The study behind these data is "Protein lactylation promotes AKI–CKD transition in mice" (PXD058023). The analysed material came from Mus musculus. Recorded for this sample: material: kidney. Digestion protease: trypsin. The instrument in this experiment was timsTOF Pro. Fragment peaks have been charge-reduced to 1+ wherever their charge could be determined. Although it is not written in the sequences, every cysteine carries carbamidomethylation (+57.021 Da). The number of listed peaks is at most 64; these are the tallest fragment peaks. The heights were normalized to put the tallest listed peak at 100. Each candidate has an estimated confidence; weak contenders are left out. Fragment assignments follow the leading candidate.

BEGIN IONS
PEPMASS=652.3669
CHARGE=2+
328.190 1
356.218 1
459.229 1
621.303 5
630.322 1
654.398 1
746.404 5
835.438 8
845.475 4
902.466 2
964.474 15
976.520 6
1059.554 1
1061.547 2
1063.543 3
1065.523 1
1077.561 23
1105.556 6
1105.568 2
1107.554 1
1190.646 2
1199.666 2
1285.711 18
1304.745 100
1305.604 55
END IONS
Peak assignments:
621.303,y5
835.438,y6
964.474,y7
1077.561,y8
1190.646,y9
1059.554,y8-H2O
356.218,int. LIE
Ranked matches:
  LLIEK(hib)CNTVK (high)
PTMs: hydroxyisobutyrylation on K5
Elemental formula: C57H102N14O18S
Calculated mass: 1302.7217 Da
Mass error: -1.9 ppm
Cleavages seen: 5 of 9
Protein's organism: Mus musculus
Precursor neutral mass: 1302.719 Da
Order not shown by the fragments: C6-K10